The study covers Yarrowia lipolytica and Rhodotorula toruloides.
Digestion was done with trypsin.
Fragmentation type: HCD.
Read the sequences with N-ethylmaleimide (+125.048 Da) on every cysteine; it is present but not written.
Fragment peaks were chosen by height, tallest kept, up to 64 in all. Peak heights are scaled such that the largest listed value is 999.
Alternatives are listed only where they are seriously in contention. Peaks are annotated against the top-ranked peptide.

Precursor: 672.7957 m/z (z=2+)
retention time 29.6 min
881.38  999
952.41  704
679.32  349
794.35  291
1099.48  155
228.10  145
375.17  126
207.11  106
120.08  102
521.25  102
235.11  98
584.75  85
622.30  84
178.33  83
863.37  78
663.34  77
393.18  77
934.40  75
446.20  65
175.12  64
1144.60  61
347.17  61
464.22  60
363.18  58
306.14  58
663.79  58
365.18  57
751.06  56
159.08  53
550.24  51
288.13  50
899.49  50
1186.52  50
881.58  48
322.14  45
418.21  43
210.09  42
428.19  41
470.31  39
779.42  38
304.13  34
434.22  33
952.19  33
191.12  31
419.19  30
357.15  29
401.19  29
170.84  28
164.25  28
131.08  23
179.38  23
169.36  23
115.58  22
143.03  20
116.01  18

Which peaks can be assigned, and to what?
- y1 +R, 175.12
- y3 +GM, 363.18
- y4 +A, 434.22
- y5 +S, 521.25
- y6 +T, 622.30
- y7 +G, 679.32
- y8 +N[+0.9840], 794.35
- y9 +S, 881.38
- y10 +A, 952.41
- y11 +F, 1099.48
- y11^2, 550.24
- b2 +AS, 159.08
- b4 +SF, 393.18
- b5 +A, 464.22
- y9-H2O, 863.37
- y10-H2O, 934.40
- y12-H2O^2, 584.75
- b3-H2O, 228.10
- b4-H2O, 375.17
- b5-H2O, 446.20
- a2, 131.08
- a4, 365.18
- p-H2O^2, 663.79
- internal SF-CO, 207.11
- internal SF, 235.11
- internal SFA-H2O, 288.13
- internal SSF-H2O, 304.13
- internal SFA, 306.14
- internal SSF, 322.14
- Imm-F, 120.08

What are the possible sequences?
ASSFASN[+0.9840]GTSAGMR 0.99

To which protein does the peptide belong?
Uncharacterized protein (Rt10032_c06g2983, A0A511KGB4, Rhodotorula toruloides), residues 778 to 791 (shared; other genes: 3).

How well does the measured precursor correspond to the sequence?
Expected m/z 672.7961; deviation -0.5 ppm.

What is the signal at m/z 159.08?
m/z 159.08 is assigned as b2, that is, the first 2 residues (AS), charge 1+.

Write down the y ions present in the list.
y1, y3, y4, y5, y6, y7, y8, y9, y10 and y11.